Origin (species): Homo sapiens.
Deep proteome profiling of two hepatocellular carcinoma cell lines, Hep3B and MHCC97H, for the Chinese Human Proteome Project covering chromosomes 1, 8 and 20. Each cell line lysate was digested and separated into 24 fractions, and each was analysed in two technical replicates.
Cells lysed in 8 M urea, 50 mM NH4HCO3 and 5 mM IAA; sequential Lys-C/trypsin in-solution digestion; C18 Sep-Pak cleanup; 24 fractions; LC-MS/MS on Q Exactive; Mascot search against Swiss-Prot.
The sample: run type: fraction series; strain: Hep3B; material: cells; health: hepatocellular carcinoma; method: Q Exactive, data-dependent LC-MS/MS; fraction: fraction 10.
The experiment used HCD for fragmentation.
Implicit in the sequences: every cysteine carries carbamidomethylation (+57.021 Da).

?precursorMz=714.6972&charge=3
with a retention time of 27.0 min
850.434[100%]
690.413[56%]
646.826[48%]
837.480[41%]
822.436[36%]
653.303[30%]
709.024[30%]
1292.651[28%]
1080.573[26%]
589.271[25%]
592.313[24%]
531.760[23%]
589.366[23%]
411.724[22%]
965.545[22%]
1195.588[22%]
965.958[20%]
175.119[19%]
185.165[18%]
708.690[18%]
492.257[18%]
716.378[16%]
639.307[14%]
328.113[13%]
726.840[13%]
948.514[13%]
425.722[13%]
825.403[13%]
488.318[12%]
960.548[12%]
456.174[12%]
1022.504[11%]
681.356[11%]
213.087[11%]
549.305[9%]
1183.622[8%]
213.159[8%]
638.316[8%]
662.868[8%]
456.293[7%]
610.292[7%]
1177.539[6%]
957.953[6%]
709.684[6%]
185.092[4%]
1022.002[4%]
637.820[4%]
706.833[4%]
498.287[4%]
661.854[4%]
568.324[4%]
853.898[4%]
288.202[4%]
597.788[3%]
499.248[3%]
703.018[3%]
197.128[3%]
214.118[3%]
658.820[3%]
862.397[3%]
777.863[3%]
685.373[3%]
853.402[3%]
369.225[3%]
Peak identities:
| m/z | ion |
|---|---|
| 175.12 | y1+ |
| 288.20 | y2+ |
| 488.32 | y4+ |
| 589.37 | y5+ |
| 690.41 | y6+ |
| 837.48 | y7+ |
| 965.55 | y8+ |
| 1080.57 | y9+ |
| 1195.59 | y10+ |
| 1292.65 | y11+ |
| 646.83 | y11++ |
| 1022.00 | y17++ |
| 213.16 | b2+ |
| 456.29 | b4+ |
| 850.43 | b7+ |
| 425.72 | b7++ |
| 531.76 | b9++ |
| 1177.54 | b10+ |
| 589.27 | b10++ |
| 653.30 | b11++ |
| 726.84 | b12++ |
| 948.51 | y8-NH3+ |
| 637.82 | y11-H2O++ |
| 638.32 | y11-NH3++ |
| 706.83 | y12-NH3++ |
| 862.40 | b15-H2O++ |
| 185.17 | a2+ |
| 822.44 | a7+ |
| 708.69 | precursor-H2O+++ |
| 709.02 | precursor-NH3+++ |
| 185.09 | internal PD-CO |
| 213.09 | internal PD |
| 328.11 | internal PDD |
| 456.17 | internal PDDQ |
Plausible peptides:
1. VLSRPCHPDDQFTTSILR 0.99
Error: +0.5 ppm; Backbone bonds with an ion: 13 of 17; Measured neutral mass: 2141.070 Da